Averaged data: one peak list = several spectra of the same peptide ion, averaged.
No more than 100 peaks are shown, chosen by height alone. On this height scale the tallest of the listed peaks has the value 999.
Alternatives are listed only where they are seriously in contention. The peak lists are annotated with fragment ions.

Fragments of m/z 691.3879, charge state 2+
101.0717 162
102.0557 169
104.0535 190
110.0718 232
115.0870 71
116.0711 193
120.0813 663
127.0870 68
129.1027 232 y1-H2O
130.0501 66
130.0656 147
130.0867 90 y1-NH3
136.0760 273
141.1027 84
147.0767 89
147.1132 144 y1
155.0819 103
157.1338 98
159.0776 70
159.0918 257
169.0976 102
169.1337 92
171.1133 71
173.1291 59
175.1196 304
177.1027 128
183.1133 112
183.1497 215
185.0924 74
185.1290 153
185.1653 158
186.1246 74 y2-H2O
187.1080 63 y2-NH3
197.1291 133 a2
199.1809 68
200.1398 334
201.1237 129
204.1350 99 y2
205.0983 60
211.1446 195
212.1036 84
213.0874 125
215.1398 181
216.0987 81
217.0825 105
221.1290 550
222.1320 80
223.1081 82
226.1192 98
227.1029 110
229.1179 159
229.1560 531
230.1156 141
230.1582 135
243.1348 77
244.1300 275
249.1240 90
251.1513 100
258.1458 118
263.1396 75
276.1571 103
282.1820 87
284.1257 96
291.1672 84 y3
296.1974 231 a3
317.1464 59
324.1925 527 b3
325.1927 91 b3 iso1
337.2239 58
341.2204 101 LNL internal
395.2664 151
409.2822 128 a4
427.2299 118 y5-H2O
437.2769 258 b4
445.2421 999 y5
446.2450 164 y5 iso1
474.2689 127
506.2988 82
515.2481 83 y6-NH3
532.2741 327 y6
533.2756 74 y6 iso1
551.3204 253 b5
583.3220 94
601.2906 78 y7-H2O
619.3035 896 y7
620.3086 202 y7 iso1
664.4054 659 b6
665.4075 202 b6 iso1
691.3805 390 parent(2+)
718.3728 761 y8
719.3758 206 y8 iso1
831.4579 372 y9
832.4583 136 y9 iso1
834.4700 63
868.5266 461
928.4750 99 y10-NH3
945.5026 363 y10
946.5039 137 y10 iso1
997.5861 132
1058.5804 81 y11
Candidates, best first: {"Q[Gln->pyro-Glu]LVLNLVSSPGSGK": 0.99}
Modified residues: cyclisation to pyroglutamate on Q1 | Formula: C61H104N16O20 | Calculated mass: 1380.7613 Da | Intensity explained: 47% | Bonds covered: 10 of 13 | Source protein: Hydrogenase maturation factor HypB (hypB, P0AAN3) | Organism: Escherichia coli | Residues the ladder does not order: Q1-V3, P10-G11

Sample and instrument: Taxonomy: Escherichia coli. Fragmentation type: HCD.